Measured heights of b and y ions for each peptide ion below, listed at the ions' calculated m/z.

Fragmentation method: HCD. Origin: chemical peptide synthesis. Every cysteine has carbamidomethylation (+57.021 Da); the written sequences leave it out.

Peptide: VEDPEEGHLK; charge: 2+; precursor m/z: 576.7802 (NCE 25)
<peaks>
147.113:5.0 "y(1)"
229.118:83.0 "b(2)"
260.197:4.0 "y(2)"
344.145:64.0 "b(3)"
397.256:2.0 "y(3)"
405.211:55.0 "y(7)^2"
441.198:1.0 "b(4)"
454.277:9.0 "y(4)"
462.725:77.0 "y(8)^2"
527.246:18.0 "y(9)^2"
570.241:2.0 "b(5)"
583.320:8.0 "y(5)"
699.283:2.0 "b(6)"
712.362:6.0 "y(6)"
809.415:100.0 "y(7)"
893.364:3.0 "b(8)"
924.442:93.0 "y(8)"
1006.448:4.0 "b(9)"
1053.485:13.0 "y(9)"
</peaks>

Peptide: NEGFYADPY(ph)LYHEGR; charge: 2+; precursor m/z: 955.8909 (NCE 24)
<peaks>
175.119:4.0 "y(1)"
244.093:8.0 "b(2)"
301.114:23.0 "b(3)"
448.183:17.0 "b(4)"
498.242:5.0 "y(4)"
611.246:6.0 "b(5)"
615.253:5.0 "y(9)^2"
661.305:6.0 "y(5)"
682.283:5.0 "b(6)"
732.303:9.0 "y(11)^2"
797.310:31.0 "b(7)"
805.837:7.0 "y(12)^2"
834.348:25.0 "y(13)^2"
1114.472:100.0 "y(8)"
1229.499:43.0 "y(9)"
1300.536:29.0 "y(10)"
1463.599:22.0 "y(11)"
</peaks>

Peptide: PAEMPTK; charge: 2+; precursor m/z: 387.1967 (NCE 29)
<peaks>
147.113:74.0 "y(1)"
169.097:36.0 "b(2)"
248.160:22.0 "y(2)"
298.140:39.0 "b(3)"
345.213:100.0 "y(3)"
429.180:30.0 "b(4)"
476.254:32.0 "y(4)"
605.296:20.0 "y(5)"
676.333:83.0 "y(6)"
</peaks>

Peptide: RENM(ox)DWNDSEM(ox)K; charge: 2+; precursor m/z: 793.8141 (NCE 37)
<peaks>
147.113:79.0 "y(1)"
286.151:26.3 "b(2)"
294.148:91.2 "y(2)"
400.194:19.3 "b(3)"
510.223:36.8 "y(4)"
539.206:15.8 "b(8)^2"
547.229:15.8 "b(4)"
662.256:100.0 "b(5)"
739.293:14.0 "y(6)"
848.336:45.6 "b(6)"
925.372:12.3 "y(7)"
962.378:24.6 "b(7)"
1077.405:52.6 "b(8)"
1164.438:28.1 "b(9)"
1293.480:49.1 "b(10)"
</peaks>

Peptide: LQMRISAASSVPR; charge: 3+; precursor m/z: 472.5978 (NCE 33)
<peaks>
175.119:22.0 "y(1)"
186.124:2.0 "y(3)^2"
242.150:20.0 "b(2)"
265.149:3.0 "b(4)^2"
272.172:27.0 "y(2)"
273.156:2.0 "y(5)^2"
321.691:1.0 "b(5)^2"
344.193:2.0 "y(7)^2"
365.207:2.0 "b(6)^2"
371.240:11.0 "y(3)"
400.726:2.0 "b(7)^2"
458.272:32.0 "y(4)"
522.301:5.0 "y(10)^2"
529.292:7.0 "b(4)"
545.304:49.0 "y(5)"
587.822:100.0 "y(11)^2"
616.341:27.0 "y(6)"
642.376:3.0 "b(5)"
651.851:58.0 "y(12)^2"
687.378:10.0 "y(7)"
729.408:8.0 "b(6)"
774.410:6.0 "y(8)"
800.445:15.0 "b(7)"
871.482:7.0 "b(8)"
887.495:3.0 "y(9)"
</peaks>

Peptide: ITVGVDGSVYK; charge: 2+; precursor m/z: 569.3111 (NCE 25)
<peaks>
147.113:3.0 "y(1)"
215.139:57.0 "b(2)"
310.176:5.0 "y(2)"
314.207:1.0 "b(3)"
371.229:6.0 "b(4)"
384.200:1.0 "y(7)^2"
462.245:31.0 "y(9)^2"
470.297:3.0 "b(5)"
496.277:1.0 "y(4)"
512.769:8.0 "y(10)^2"
553.298:11.0 "y(5)"
585.324:1.0 "b(6)"
668.325:31.0 "y(6)"
767.393:15.0 "y(7)"
824.415:92.0 "y(8)"
923.483:100.0 "y(9)"
1024.531:25.0 "y(10)"
</peaks>

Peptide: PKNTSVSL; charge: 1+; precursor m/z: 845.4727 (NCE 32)
<peaks>
219.134:9.0 "y(2)"
226.155:53.0 "b(2)"
340.198:46.0 "b(3)"
441.246:26.0 "b(4)"
528.278:36.0 "b(5)"
627.346:100.0 "b(6)"
714.378:36.0 "b(7)"
748.420:13.0 "y(7)"
</peaks>

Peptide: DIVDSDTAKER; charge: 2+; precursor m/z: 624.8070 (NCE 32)
<peaks>
175.119:8.0 "y(1)"
229.118:59.0 "b(2)"
302.674:1.0 "y(5)^2"
304.162:4.0 "y(2)"
328.187:5.0 "b(3)"
360.188:2.0 "y(6)^2"
403.704:15.0 "y(7)^2"
432.257:5.0 "y(3)"
443.214:2.0 "b(4)"
461.217:16.0 "y(8)^2"
503.294:7.0 "y(4)"
510.751:35.0 "y(9)^2"
567.293:3.0 "y(10)^2"
604.341:25.0 "y(5)"
719.368:15.0 "y(6)"
806.400:45.0 "y(7)"
921.427:100.0 "y(8)"
1020.496:69.0 "y(9)"
</peaks>

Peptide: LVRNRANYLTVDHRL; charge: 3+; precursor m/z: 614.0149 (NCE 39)
<peaks>
132.102:5.0 "y(1)"
288.203:5.0 "y(2)"
320.206:4.0 "b(5)^2"
412.746:5.0 "b(7)^2"
425.262:100.0 "y(3)"
494.278:8.0 "b(8)^2"
540.289:6.0 "y(4)"
601.344:9.0 "b(10)^2"
639.357:4.0 "y(5)"
650.878:8.0 "b(11)^2"
708.391:94.0 "b(12)^2"
740.405:15.0 "y(6)"
776.921:5.0 "b(13)^2"
853.489:4.0 "y(7)"
</peaks>

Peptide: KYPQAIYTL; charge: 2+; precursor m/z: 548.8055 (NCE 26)
<peaks>
132.102:43.0 "y(1)"
233.150:100.0 "y(2)"
292.166:20.0 "b(2)"
294.661:4.0 "b(5)^2"
351.203:9.0 "b(6)^2"
396.213:21.0 "y(3)"
432.734:10.0 "b(7)^2"
483.258:24.0 "b(8)^2"
509.297:2.0 "y(4)"
517.277:8.0 "b(4)"
588.314:25.0 "b(5)"
701.398:91.0 "b(6)"
805.445:13.0 "y(7)"
864.461:95.0 "b(7)"
965.509:57.0 "b(8)"
</peaks>

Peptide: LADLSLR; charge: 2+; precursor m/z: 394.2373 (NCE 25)
<peaks>
175.119:3.0 "y(1)"
185.128:26.0 "b(2)"
288.203:2.0 "y(2)"
300.155:11.0 "b(3)"
375.235:14.0 "y(3)"
488.319:23.0 "y(4)"
603.346:100.0 "y(5)"
674.383:57.0 "y(6)"
</peaks>